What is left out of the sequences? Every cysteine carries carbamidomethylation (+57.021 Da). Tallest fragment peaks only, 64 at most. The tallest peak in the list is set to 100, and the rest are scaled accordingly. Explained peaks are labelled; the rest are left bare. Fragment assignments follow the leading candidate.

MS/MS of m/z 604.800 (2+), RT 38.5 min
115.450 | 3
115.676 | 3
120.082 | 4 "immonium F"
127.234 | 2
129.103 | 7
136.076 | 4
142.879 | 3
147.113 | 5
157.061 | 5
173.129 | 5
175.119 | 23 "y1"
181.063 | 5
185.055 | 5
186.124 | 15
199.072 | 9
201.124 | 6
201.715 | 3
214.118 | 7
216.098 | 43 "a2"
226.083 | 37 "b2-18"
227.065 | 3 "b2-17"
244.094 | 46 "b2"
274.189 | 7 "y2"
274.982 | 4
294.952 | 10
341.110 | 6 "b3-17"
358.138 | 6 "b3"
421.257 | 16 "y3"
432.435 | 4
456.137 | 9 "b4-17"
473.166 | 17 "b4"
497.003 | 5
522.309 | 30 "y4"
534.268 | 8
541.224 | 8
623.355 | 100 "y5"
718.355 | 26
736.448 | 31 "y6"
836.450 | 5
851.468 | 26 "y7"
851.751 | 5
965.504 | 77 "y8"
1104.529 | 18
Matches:
  NENDITTFVR (confidence 99%)
Mods: none; Chemical formula: C51H81N15O19; Calculated monoisotopic mass: 1207.5833 Da; Matched intensity: 73%; Species: Homo sapiens; Neutral mass: 1207.585 Da

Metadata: Sample source (organism): Homo sapiens. Fragmentation was carried out by HCD.